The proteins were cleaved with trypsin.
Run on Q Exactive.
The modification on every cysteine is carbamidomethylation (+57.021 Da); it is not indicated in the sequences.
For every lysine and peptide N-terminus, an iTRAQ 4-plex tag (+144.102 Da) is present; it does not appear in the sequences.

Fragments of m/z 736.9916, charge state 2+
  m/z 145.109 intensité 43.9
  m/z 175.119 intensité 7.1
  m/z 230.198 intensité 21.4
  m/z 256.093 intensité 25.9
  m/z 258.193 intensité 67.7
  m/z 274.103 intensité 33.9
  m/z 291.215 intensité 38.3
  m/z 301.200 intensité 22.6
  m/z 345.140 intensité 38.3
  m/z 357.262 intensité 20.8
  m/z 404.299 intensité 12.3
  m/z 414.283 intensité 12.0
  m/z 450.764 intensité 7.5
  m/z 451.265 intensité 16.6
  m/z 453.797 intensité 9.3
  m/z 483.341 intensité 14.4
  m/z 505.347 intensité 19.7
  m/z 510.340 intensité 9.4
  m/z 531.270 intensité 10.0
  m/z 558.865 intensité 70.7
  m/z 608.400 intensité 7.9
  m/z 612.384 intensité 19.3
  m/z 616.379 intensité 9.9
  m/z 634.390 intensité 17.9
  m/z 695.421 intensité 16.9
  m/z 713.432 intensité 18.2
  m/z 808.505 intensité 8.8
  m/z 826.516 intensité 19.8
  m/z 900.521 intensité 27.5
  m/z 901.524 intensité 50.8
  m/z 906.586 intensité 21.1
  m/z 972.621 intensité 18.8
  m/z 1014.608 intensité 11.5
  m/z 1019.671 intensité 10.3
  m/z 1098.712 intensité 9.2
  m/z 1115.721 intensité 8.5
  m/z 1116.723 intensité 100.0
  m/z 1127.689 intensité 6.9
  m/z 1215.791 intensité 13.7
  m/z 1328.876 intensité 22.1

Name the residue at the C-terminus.
Lysine [K].

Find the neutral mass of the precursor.
1471.969 Da, calculated as (m/z − 1.00728) × 2.

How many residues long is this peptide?
It contains 9 residues.

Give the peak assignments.
y1 +K (291.215), y2 +I (404.299), y3 +T (505.347), y4 +E (634.390), y5 +K (906.586), y5²⁺ (453.797), y6 +L (1019.671), y6²⁺ (510.340), y7 +P (1116.723), y7²⁺ (558.865), y8 +V (1215.791), y8²⁺ (608.400), b1 +L (258.193), b2 +V (357.262), y4-H2O (616.379), y7-H2O (1098.712), a1 (230.198), int. PLK (483.341), int. PLKE (612.384), int. PLKET (713.432), int. PLKETI (826.516), cleaved tag (145.109)

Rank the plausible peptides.
LVPLKETIK
Assignment confidence: very strong, 99%
Other contenders: n/a

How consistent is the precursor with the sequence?
theoretical_mz=736.9924; error=-1.1 ppm.

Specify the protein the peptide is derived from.
ATP synthase F(1) complex catalytic subunit beta, mitochondrial (Atp5f1b, P56480), residues 481 to 489.